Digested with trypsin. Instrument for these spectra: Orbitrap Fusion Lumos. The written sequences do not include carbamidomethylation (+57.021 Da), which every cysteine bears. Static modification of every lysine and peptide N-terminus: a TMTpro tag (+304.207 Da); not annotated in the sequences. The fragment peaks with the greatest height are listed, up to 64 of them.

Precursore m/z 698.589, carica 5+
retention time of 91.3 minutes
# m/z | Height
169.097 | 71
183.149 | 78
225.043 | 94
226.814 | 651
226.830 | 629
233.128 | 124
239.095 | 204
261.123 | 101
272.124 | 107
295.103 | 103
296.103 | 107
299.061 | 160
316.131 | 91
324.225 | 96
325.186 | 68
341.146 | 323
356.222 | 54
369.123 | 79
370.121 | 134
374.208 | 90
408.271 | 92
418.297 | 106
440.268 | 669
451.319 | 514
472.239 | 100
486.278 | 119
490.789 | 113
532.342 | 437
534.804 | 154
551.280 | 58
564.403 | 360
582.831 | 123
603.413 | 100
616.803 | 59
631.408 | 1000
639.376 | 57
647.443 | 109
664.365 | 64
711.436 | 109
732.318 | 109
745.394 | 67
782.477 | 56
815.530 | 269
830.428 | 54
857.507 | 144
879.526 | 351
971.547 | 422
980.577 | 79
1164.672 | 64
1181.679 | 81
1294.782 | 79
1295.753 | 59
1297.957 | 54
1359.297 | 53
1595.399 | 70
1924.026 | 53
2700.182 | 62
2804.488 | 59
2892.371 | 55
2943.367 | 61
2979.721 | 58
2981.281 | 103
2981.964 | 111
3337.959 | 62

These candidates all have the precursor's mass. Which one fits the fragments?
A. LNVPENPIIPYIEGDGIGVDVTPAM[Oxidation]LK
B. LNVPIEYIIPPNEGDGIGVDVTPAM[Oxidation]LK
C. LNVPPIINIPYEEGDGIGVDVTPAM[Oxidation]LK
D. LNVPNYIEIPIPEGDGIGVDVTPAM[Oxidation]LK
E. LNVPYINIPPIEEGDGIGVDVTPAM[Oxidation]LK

Best fit: A
Matched b and y ions per candidate: 16 for A, 12 for B, 12 for C, 12 for D and 12 for E.

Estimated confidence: 99%
Assignments:
- 631.408: b3
- 440.268: y5²⁺
- 451.319: y1
- 532.342: b2
- 971.547: b6
- 564.403: y2
- 879.526: y5
- 341.146: int(PEN)
- 815.530: y5-CH4SO
- 857.507: b5
- 233.128: int(PY-CO)
- 490.789: y6²⁺
- 711.436: y3
- 647.443: y3-CH4SO
- 272.124: int(GVD)
- 418.297: b1
- 261.123: int(PY)
- 603.413: a3
- 324.225: y3-CH4SO²⁺
- 408.271: y5-CH4SO²⁺
- 316.131: int(PAM[Oxidation])
- 374.208: int(IPY)
- 1181.679: b8
- 1294.782: b9
- 980.577: y6
- 169.097: int(PA)
- 325.186: int(NPI)
- 664.365: int(PENPII)
- 551.280: int(PENPI)
- 782.477: y4
- 356.222: y3²⁺